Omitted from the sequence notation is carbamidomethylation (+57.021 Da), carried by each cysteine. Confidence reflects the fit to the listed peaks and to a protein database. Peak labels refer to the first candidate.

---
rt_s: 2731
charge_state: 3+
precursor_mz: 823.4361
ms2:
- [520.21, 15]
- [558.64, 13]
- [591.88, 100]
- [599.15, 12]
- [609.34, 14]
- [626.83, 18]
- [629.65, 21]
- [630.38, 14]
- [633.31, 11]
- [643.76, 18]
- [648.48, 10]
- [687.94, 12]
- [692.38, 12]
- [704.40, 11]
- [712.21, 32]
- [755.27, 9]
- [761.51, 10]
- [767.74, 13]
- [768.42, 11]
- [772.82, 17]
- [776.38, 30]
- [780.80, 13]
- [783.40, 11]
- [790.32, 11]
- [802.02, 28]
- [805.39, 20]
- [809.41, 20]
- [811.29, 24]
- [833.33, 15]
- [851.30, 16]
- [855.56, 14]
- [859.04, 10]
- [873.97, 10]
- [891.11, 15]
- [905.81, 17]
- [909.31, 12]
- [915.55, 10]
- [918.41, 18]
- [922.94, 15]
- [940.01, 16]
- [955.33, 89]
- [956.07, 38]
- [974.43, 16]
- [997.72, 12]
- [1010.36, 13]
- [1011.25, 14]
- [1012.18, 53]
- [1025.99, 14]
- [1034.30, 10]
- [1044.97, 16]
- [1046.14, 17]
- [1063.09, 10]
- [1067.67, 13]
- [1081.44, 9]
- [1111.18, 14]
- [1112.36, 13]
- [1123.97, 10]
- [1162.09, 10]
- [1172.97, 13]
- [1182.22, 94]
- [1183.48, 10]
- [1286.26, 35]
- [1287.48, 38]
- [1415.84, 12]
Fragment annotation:
y9: 851.30
y12: 1182.22
y12^2+: 591.88
y14^2+: 712.21
y16^2+: 833.33
y18^2+: 955.33
y19^2+: 1012.18
b6: 687.94
b11: 1286.26
b11^2+: 643.76
b12^2+: 692.38
b14^2+: 809.41
b16^2+: 918.41
b18^2+: 1010.36
b21^2+: 1111.18
Rank 1: FGLQIEDIEKIPYAM(ox)AIAGGSTK (99%)
Calculated mass: 2467.2669 Da | Precursor error: +7.9 ppm | Intensity explained: 43% | Bond coverage: 11 of 22 | Source protein: Central glycolytic genes regulator (C8U37_105160, A0A2T5IN62) | Precursor neutral mass: 2467.286 Da

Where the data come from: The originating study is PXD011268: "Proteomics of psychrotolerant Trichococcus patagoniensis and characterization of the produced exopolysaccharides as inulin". The biological source of the sample is Trichococcus patagoniensis. Sample details: strain: DSM 18806T; material: cells; treatment: growth at 0 °C; extract: French press lysate, in-gel tryptic digest; fraction: gel slice c. The protease here was trypsin. The measurements used LTQ Orbitrap as the mass spectrometer and CID for fragmentation. Fragment masses are of low resolution, good to about 0.5 m/z.